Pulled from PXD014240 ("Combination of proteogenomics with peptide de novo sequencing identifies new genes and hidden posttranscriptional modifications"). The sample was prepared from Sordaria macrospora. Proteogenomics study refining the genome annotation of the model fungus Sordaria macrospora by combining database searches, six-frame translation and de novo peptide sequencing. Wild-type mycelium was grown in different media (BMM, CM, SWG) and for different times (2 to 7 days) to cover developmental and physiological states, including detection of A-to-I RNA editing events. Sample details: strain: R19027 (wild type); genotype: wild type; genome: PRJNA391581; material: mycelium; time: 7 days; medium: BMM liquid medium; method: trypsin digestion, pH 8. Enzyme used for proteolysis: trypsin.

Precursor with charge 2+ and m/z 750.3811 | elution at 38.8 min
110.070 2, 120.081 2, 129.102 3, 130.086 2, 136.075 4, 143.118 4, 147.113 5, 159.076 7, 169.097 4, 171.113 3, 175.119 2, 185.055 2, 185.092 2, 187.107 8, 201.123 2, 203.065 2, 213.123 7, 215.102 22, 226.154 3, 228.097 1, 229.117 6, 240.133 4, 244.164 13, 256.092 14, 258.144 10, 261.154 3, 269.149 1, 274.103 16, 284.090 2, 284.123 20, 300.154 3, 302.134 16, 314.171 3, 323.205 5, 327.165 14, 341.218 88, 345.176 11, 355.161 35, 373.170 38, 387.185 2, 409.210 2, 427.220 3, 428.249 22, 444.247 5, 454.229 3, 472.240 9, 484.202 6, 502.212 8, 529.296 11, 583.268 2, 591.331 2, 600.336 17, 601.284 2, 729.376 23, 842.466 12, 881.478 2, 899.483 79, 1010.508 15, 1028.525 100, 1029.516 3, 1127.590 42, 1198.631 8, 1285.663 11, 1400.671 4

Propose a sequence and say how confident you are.
VDSAVQ(+0.98)GLEATSPPK
Assignment confidence: almost certain, 99%
Alternative assignments: none

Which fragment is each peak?
129.102 = y(1)-18 | 130.086 = y(1)-17 | 143.118 = internal-AV-28 | 147.113 = y(1) | 159.076 = internal-SA | 171.113 = internal-AV | 185.055 = internal-DS-18 | 185.092 = internal-SP | 187.107 = a(2) | 201.123 = internal-VQ(+0.98)-28 | 203.065 = internal-DS | 215.102 = b(2) | 226.154 = y(2)-18 | 229.117 = internal-VQ(+0.98) | 240.133 = internal-SAV-18 | 244.164 = y(2) | 256.092 = internal-DSA-18 | 258.144 = internal-SAV | 274.103 = internal-DSA | 284.123 = b(3)-18 | 300.154 = internal-AVQ(+0.98) | 302.134 = b(3) | 314.171 = internal-LEA | 323.205 = y(3)-18 | 341.218 = y(3) | 345.176 = a(4) | 355.161 = b(4)-18 | 373.170 = b(4) | 387.185 = internal-SAVQ(+0.98) | 428.249 = y(4) | 444.247 = a(5) | 454.229 = b(5)-18 | 472.240 = b(5) | 529.296 = y(5) | 583.268 = b(6)-18 | 600.336 = y(6) | 601.284 = b(6) | 729.376 = y(7) | 842.466 = y(8) | 881.478 = y(9)-18 | 899.483 = y(9) | 1010.508 = y(10)-18 | 1028.525 = y(10) | 1127.590 = y(11) | 1198.631 = y(12) | 1285.663 = y(13)

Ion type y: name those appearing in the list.
y1, y2, y3, y4, y5, y6, y7, y8, y9, y10, y11, y12 and y13.

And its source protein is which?
Uncharacterized protein (SMACR_00711, A0A8S8ZSX0), residues 9 to 23.

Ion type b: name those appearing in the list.
b2, b3, b4, b5 and b6.

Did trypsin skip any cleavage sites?
There are none.